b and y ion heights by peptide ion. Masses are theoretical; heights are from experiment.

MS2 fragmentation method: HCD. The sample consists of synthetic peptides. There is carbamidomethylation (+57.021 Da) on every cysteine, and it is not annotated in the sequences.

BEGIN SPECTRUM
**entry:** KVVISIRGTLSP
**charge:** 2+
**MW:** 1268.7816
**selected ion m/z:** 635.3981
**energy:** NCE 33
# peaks
[1042.63]=100 [y10]
[116.07]=82 [y1]
[943.56]=53 [y9]
[830.47]=47 [y8]
[1141.69]=28 [y11]
[203.10]=27 [y2]
[228.17]=17 [b2]
[327.24]=12 [b3]
[1154.73]=12 [b11]
[577.87]=10 [b11++]
[743.44]=10 [y7]
[534.35]=8 [b10++]
[372.22]=7 [y7++]
[630.36]=7 [y6]
[1067.69]=7 [b10]
[440.32]=5 [b4]
END SPECTRUM

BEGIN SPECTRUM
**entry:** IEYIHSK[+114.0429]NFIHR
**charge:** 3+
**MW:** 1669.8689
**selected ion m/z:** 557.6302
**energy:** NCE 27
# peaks
[714.88]=100 [y10++]
[779.40]=76 [y11++]
[576.80]=30 [y8++]
[243.13]=23 [b2]
[633.35]=16 [y9++]
[686.37]=7 [y5]
[1015.54]=7 [y7]
[175.12]=5 [y1]
[312.18]=5 [y2]
[425.26]=4 [y3]
[508.28]=4 [y7++]
[572.33]=4 [y4]
[406.20]=3 [b3]
[1152.60]=3 [y8]
[743.37]=2 [b6]
[928.51]=2 [y6]
[985.51]=1 [b7]
END SPECTRUM

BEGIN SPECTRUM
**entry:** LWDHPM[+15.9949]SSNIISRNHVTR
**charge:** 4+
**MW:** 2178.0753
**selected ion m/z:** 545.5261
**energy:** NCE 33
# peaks
[814.42]=100 [y14++]
[689.34]=94 [y17+++]
[491.78]=47 [y8++]
[627.31]=46 [y16+++]
[588.97]=41 [y15+++]
[543.28]=38 [y14+++]
[692.38]=32 [y12++]
[175.12]=31 [y1]
[605.34]=27 [y10++]
[548.32]=21 [y9++]
[765.89]=19 [y13++]
[435.24]=18 [y7++]
[648.86]=12 [y11++]
[552.26]=7 [b4]
[300.17]=6 [b2]
[626.34]=6 [y5]
[276.17]=5 [y2]
[375.24]=5 [y3]
[415.20]=5 [b3]
[882.95]=5 [y15++]
[834.40]=4 [b14++]
[940.46]=4 [y16++]
[1084.45]=4 [b9]
END SPECTRUM

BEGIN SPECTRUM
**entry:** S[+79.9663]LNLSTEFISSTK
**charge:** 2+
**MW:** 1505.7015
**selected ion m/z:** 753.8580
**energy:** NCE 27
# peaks
[999.50]=100 [y9]
[1112.58]=52 [y10]
[912.47]=40 [y8]
[422.22]=25 [y4]
[395.13]=24 [b3]
[1226.63]=17 [y11]
[682.38]=16 [y6]
[811.42]=15 [y7]
[281.09]=10 [b2]
[335.19]=9 [y3]
[508.22]=9 [b4]
[535.31]=9 [y5]
[147.11]=4 [y1]
[248.16]=4 [y2]
[613.82]=3 [y11++]
[595.25]=2 [b5]
END SPECTRUM

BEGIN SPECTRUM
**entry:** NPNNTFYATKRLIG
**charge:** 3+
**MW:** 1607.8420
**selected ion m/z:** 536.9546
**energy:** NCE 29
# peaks
[699.38]=100 [y12++]
[461.28]=95 [y8++]
[642.36]=78 [y11++]
[534.81]=76 [y9++]
[585.34]=57 [y10++]
[379.75]=49 [y7++]
[758.49]=43 [y7]
[747.91]=41 [y13++]
[687.45]=38 [y6]
[344.23]=22 [y6++]
[921.55]=22 [y8]
[212.10]=19 [b2]
[189.12]=16 [y2]
[586.40]=16 [y5]
[458.31]=11 [y4]
[1068.62]=11 [y9]
[326.15]=8 [b3]
[541.24]=5 [b5]
END SPECTRUM

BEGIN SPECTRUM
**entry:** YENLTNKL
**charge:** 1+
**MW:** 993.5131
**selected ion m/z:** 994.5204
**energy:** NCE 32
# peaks
[407.16]=100 [b3]
[293.11]=54 [b2]
[475.29]=28 [y4]
[260.20]=26 [y2]
[374.24]=20 [y3]
[520.24]=16 [b4]
[702.41]=10 [y6]
[588.37]=8 [y5]
[621.29]=8 [b5]
END SPECTRUM

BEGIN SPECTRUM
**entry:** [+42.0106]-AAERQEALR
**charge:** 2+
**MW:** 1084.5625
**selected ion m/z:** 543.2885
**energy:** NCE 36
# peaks
[175.12]=100 [y1]
[798.37]=43 [b7]
[727.34]=41 [b6]
[386.72]=39 [y6++]
[359.24]=36 [y3]
[616.34]=30 [y5]
[911.46]=28 [b8]
[185.09]=24 [b2]
[488.28]=17 [y4]
[470.24]=16 [b4]
[288.20]=9 [y2]
[314.13]=7 [b3]
[364.17]=6 [b6++]
[451.25]=5 [y7++]
[486.76]=5 [y8++]
[399.69]=2 [b7++]
END SPECTRUM

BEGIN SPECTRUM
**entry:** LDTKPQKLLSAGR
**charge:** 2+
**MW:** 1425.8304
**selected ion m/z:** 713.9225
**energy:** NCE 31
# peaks
[969.58]=100 [y9]
[599.87]=42 [y11++]
[485.30]=23 [y9++]
[549.34]=11 [y10++]
[229.12]=8 [b2]
[616.38]=8 [y6]
[503.29]=7 [y5]
[744.47]=7 [y7]
[657.38]=6 [y12++]
[175.12]=5 [y1]
[330.17]=5 [b3]
[390.21]=5 [y4]
[872.53]=3 [y8]
[303.18]=2 [y3]
[1097.68]=2 [y10]
[232.14]=1 [y2]
[458.26]=1 [b4]
[924.55]=1 [b8]
[1037.64]=1 [b9]
END SPECTRUM

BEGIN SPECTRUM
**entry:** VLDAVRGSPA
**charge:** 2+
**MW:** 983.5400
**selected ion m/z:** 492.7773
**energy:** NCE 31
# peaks
[772.39]=100 [y8]
[187.11]=21 [y2]
[213.16]=21 [b2]
[657.37]=18 [y7]
[885.48]=17 [y9]
[798.45]=14 [b8]
[586.33]=9 [y6]
[328.19]=7 [b3]
[487.26]=6 [y5]
[399.22]=3 [b4]
[443.24]=2 [y9++]
[654.39]=2 [b6]
[399.73]=1 [b8++]
END SPECTRUM

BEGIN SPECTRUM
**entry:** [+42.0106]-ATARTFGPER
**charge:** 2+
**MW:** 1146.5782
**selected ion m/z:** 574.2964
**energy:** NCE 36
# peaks
[175.12]=100 [y1]
[747.38]=53 [b7]
[706.35]=52 [y6]
[458.24]=39 [y4]
[973.47]=37 [b9]
[605.30]=34 [y5]
[215.10]=27 [b2]
[442.24]=19 [b4]
[543.29]=16 [b5]
[690.36]=13 [b6]
[401.21]=11 [y3]
[286.14]=7 [b3]
[467.25]=7 [y8++]
[431.73]=5 [y7++]
[517.77]=3 [y9++]
[844.43]=3 [b8]
[862.45]=3 [y7]
[304.16]=2 [y2]
[374.19]=2 [b7++]
[487.24]=1 [b9++]
END SPECTRUM

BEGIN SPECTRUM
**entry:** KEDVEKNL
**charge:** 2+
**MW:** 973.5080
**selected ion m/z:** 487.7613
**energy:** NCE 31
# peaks
[729.38]=100 [b6]
[601.28]=52 [b5]
[472.24]=50 [b4]
[374.24]=48 [y3]
[246.14]=43 [y2]
[846.42]=43 [y7]
[258.14]=29 [b2]
[503.28]=29 [y4]
[373.17]=26 [b3]
[717.38]=26 [y6]
[422.21]=24 [b7++]
[132.10]=17 [y1]
END SPECTRUM

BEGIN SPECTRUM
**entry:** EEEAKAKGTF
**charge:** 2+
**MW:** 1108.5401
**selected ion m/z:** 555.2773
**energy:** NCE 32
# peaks
[722.42]=100 [y7]
[851.46]=90 [y8]
[523.29]=88 [y5]
[166.09]=77 [y1]
[651.38]=72 [y6]
[472.74]=57 [b9++]
[259.09]=56 [b2]
[452.25]=48 [y4]
[490.76]=38 [y9++]
[426.23]=29 [y8++]
[267.13]=27 [y2]
[361.71]=27 [y7++]
[388.14]=23 [b3]
[944.47]=19 [b9]
[658.30]=18 [b6]
[843.42]=10 [b8]
[980.50]=10 [y9]
[324.16]=8 [y3]
[459.17]=8 [b4]
[786.40]=8 [b7]
[587.27]=7 [b5]
END SPECTRUM